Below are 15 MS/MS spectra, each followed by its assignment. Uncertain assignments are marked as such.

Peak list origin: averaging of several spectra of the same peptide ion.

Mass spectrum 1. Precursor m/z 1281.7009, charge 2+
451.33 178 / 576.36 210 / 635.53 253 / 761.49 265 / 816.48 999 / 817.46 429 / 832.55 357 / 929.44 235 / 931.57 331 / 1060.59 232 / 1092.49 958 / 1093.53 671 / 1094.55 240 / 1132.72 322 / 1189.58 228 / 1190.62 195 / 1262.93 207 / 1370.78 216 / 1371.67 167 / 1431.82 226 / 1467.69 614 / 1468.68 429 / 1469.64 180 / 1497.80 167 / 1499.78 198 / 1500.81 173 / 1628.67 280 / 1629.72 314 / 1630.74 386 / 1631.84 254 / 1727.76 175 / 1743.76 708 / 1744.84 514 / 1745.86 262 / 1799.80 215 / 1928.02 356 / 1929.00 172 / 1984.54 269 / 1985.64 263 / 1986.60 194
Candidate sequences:
1) (itraq8)-PGPVIEEVNEEALMDAIK(itraq8) - 0.60
Labelled peaks: 451.33 y1; 635.53 y3; 1497.80 b11; 1928.02 b15; 1929.00 b15 iso1

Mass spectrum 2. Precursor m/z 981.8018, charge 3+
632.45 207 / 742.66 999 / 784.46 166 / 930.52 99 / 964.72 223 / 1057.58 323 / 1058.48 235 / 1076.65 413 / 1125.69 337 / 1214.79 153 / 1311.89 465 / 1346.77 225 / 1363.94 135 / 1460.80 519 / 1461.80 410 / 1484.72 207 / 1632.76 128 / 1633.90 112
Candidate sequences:
1) (itraq8)-YIETYGSLNN(deam)GDHVENAEESLAGR - 0.50
2) (itraq8)-YIETYGSLN(deam)NGDHVENAEESLAGR - 0.05
Same sequence; the site is what is uncertain.
Labelled peaks under the best match: 632.45 y6; 742.66 y14++; 1057.58 y10-H2O; 1058.48 y10-H2O iso1; 1214.79 b8-NH3; 1311.89 y12; 1460.80 b10; 1461.80 b10 iso1; 1632.76 b12; 1633.90 b12 iso1

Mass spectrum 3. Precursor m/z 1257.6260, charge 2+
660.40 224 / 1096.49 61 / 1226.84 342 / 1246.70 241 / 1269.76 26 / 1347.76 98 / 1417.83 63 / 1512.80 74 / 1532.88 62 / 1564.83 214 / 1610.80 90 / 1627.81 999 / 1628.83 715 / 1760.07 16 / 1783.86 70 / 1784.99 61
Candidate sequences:
1) (itraq8)-DM(ox)STVQNATPFN(deam)GVAPSTTVR - 0.90
Matched intensity: 81%
Bonds covered: 9 of 20
Protein's organism: Arabidopsis thaliana
Order taken from the database: D1-T4, V5-Q6, P10-F11, G13-V14, P16-R21
Labelled peaks: 660.40 y6; 1096.49 b7; 1246.70 y12; 1347.76 y13; 1512.80 b11; 1532.88 y15; 1610.80 b12-NH3; 1627.81 b12; 1628.83 b12 iso1; 1760.07 y17; 1783.86 b14; 1784.99 b14 iso1

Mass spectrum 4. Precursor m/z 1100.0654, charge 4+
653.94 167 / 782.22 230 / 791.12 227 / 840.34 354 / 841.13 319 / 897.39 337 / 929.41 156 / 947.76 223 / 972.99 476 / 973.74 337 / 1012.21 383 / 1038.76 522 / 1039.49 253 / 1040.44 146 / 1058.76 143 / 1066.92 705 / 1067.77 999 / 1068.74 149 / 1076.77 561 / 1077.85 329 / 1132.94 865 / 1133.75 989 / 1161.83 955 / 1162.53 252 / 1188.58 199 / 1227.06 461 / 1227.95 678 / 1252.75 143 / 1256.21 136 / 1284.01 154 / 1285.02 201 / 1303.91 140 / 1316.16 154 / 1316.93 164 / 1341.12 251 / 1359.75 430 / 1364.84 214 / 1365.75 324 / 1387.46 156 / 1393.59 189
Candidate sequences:
1) (itraq8)-ANLHDLAALTGAQVITEELGMNLDNIDLSMFGNC(cam)K(itraq8) - 0.90
Matched intensity: 52%
Bonds covered: 14 of 34
Protein's organism: Arabidopsis thaliana
Order taken from the database: A1-A7, A8-Q13, D24-M30, G32-K35
Labelled peaks: 782.22 y4; 791.12 b13++; 840.34 b14++; 897.39 b15++; 929.41 y5; 947.76 b16++; 972.99 y14++; 1012.21 b17++; 1038.76 y15++; 1039.49 b7; 1040.44 b7 iso1; 1076.77 b18++; 1132.94 b19++; 1161.83 b20++; 1227.06 b21++; 1252.75 y19++; 1284.01 b22++; 1341.12 b23++; 1359.75 y21++; 1364.84 b11-NH3

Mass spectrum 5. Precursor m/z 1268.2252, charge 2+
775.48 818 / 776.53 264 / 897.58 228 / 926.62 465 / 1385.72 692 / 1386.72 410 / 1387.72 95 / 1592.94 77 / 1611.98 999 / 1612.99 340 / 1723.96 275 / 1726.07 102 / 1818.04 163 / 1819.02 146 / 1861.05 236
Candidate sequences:
1) (itraq8)-ADLAHLPFTDYLVGPIGK(itraq8) - 0.90
Matched intensity: 62%
Bonds covered: 5 of 17
Protein's organism: Arabidopsis thaliana
Order taken from the database: A1-A4, L6-D10, Y11-V13, P15-K18
Labelled peaks: 775.48 y5; 776.53 y5 iso1; 897.58 a6; 1385.72 b10; 1386.72 b10 iso1; 1592.94 y12-H2O; 1723.96 y13; 1818.04 b14; 1819.02 b14 iso1; 1861.05 y14

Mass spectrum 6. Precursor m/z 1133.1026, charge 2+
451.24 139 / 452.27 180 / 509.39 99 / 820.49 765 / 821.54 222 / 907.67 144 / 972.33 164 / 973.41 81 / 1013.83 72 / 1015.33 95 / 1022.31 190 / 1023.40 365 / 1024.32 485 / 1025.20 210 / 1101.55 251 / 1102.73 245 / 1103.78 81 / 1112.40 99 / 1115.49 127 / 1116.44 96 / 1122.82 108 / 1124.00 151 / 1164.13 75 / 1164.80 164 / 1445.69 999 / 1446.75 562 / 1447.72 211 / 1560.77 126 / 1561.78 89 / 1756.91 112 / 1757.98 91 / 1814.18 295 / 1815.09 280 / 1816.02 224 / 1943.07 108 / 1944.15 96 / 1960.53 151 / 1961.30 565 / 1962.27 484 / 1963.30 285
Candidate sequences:
1) (itraq8)-FGPVDTSRPGMFSMK(itraq8) - 0.90
Matched intensity: 50%
Bonds covered: 6 of 14
Protein's organism: Arabidopsis thaliana
Order taken from the database: P3-V4, T6-R8, P9-M14
Labelled peaks: 451.24 y1; 452.27 b1; 509.39 b2; 820.49 b5; 821.54 b5 iso1; 907.67 y14++; 1101.55 y7; 1124.00 precursor-H2O++; 1164.80 b8; 1445.69 y10; 1446.75 y10 iso1; 1560.77 y11; 1561.78 y11 iso1; 1756.91 y13; 1757.98 y13 iso1; 1814.18 y14; 1815.09 y14 iso1

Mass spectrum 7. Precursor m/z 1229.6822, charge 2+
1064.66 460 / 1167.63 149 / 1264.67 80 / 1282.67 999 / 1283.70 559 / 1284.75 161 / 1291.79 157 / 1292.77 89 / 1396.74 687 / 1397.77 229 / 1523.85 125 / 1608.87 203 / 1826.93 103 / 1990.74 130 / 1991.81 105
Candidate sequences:
1) (itraq8)-TILSSETMDIPDSVTIK(itraq8) - 0.90
Matched intensity: 53%
Bonds covered: 4 of 16
Protein's organism: Arabidopsis thaliana
Order taken from the database: T1-L3, S4-E6, T7-M8, I10-K17
Labelled peaks: 1167.63 b8; 1264.67 b9-H2O; 1282.67 b9; 1283.70 b9 iso1; 1291.79 y9; 1292.77 y9 iso1; 1523.85 y11; 1826.93 y14

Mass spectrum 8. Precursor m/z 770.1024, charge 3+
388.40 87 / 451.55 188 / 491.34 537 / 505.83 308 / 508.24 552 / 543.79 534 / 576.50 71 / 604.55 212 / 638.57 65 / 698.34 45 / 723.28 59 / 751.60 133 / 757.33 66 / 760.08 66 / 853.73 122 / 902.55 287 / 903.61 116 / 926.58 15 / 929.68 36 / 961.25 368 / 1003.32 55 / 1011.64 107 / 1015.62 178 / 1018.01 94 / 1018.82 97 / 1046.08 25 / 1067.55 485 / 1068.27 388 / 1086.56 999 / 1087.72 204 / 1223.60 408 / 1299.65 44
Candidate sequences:
1) (itraq8)-AGINIELAPDPVANQLNVR - 0.90
Matched intensity: 47%
Bonds covered: 8 of 18
Protein's organism: Arabidopsis thaliana
Order taken from the database: A1-E6, P9-D10, V12-L16
Labelled peaks: 388.40 y3; 505.83 y9++; 638.57 y12-H2O++; 698.34 b11++; 902.55 b6; 903.61 b6 iso1; 929.68 y17-H2O++; 961.25 b16++; 1015.62 b7; 1018.01 b17++; 1067.55 b18++; 1086.56 b8; 1087.72 b8 iso1

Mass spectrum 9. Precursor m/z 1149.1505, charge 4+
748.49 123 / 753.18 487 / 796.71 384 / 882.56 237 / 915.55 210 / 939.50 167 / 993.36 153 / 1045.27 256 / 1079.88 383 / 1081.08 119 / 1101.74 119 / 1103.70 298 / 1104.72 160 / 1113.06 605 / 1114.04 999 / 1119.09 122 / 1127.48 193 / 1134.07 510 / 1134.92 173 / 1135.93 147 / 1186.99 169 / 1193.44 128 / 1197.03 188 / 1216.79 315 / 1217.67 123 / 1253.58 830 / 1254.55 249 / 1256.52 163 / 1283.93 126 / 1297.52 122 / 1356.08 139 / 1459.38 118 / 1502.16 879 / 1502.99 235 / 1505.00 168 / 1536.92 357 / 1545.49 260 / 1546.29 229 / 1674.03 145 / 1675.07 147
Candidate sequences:
1) (itraq8)-K(itraq8)ILVAC(cam)LTTTVDLLNQLPDTAISPC(cam)PAPYAPSLK(itraq8) - 0.90
Matched intensity: 46%
Bonds covered: 9 of 33
Order taken from the database: K1-A5, C6-Q16, P18-D19, T20-I22, P24-C25, P26-A27, P28-A30, P31-K34
Labelled peaks: 748.49 y4; 753.18 y11++; 796.71 y12++; 939.50 y15++; 1045.27 y17++; 1079.88 y7; 1101.74 y18++; 1134.07 b5; 1134.92 b5 iso1; 1197.03 b16++; 1253.58 b17++; 1502.16 b22++; 1505.00 y11; 1545.49 b23++; 1674.03 b25++

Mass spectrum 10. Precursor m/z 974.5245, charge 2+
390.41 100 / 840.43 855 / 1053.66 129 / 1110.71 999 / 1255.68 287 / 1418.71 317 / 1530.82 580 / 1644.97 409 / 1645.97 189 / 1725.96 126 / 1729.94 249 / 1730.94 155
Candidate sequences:
1) (itraq8)-IIYGGSVNGGN(deam)C(cam)K(itraq8) - 0.60
2) (itraq8)-IIYGGSVN(deam)GGNC(cam)K(itraq8) - 0.25
Same sequence; the site is what is uncertain.
Protein's organism: Arabidopsis thaliana
Labelled peaks under the best match: 390.41 a1; 840.43 y5; 1053.66 y7; 1530.82 y12

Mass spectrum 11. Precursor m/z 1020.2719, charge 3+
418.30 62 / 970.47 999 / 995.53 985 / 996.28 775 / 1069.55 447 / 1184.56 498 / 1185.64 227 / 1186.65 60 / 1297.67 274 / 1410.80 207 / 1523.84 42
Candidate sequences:
1) (itraq8)-LNVK(itraq8)PDIFILLDVPDEILIDR - 0.90
Matched intensity: 82%
Bonds covered: 7 of 20
Protein's organism: Arabidopsis thaliana
Order taken from the database: N2-F8, P14-R21
Labelled peaks: 418.30 b1; 970.47 y8; 995.53 b12++; 1069.55 y9; 1184.56 y10; 1185.64 y10 iso1; 1297.67 y11; 1410.80 y12; 1523.84 y13

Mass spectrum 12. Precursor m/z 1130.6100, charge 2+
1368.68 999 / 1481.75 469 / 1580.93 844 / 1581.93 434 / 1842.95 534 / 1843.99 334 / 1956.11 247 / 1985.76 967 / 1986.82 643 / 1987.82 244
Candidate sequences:
1) (itraq8)-IFN(deam)VLGEPVDNLGPVDTR - 0.60
Labelled peaks: 1368.68 y13; 1481.75 y14; 1580.93 y15; 1581.93 y15 iso1; 1842.95 y17; 1843.99 y17 iso1

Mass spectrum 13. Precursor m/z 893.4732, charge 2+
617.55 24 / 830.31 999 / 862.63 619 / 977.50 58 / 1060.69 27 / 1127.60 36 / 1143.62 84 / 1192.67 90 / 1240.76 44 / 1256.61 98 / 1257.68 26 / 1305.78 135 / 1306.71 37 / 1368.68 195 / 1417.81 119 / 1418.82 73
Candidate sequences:
1) (itraq8)-LIITM(ox)PASM(ox)STER - 0.60
Labelled peaks: 1060.69 b7; 1368.68 y12

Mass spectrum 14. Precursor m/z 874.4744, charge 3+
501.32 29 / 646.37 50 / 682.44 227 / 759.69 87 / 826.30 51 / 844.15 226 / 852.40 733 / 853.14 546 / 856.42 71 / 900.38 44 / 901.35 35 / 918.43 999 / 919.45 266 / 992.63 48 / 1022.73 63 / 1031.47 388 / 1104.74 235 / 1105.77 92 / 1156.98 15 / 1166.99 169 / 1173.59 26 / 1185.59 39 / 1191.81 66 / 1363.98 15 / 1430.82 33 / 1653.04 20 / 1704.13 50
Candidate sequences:
1) (itraq8)-TLYPVLLSN(deam)GNLISQGDIEGGR - 0.80
2) (itraq8)-TLYPVLLSNGN(deam)LISQGDIEGGR - 0.10
Same sequence; the site is what is uncertain.
Protein's organism: Arabidopsis thaliana
Labelled peaks under the best match: 501.32 b2-H2O; 646.37 y6; 682.44 b3; 759.69 y15++; 852.40 b13++; 900.38 y9-H2O; 918.43 y9; 919.45 y9 iso1; 1031.47 y10; 1104.74 b7; 1105.77 b7 iso1; 1166.99 b19++; 1191.81 b8; 1430.82 y14; 1704.13 b13

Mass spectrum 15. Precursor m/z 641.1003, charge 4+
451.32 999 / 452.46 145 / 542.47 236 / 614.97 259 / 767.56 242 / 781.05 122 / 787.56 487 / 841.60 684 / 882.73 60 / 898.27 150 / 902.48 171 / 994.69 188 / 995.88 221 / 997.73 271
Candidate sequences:
1) (itraq8)-VYSLIGGFC(cam)GSPVNFHAK(itraq8) - 0.90
Matched intensity: 66%
Bonds covered: 5 of 17
Protein's organism: Arabidopsis thaliana
Order taken from the database: V1-L4, F8-A17
Labelled peaks: 451.32 y1; 452.46 y1 iso1; 542.47 y12+++; 767.56 b4; 841.60 y13++; 898.27 y14++; 902.48 y5-H2O; 994.69 b7

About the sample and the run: Sample origin: Arabidopsis thaliana. Fragmentation | CID. Fragment tolerance: 0.5 m/z.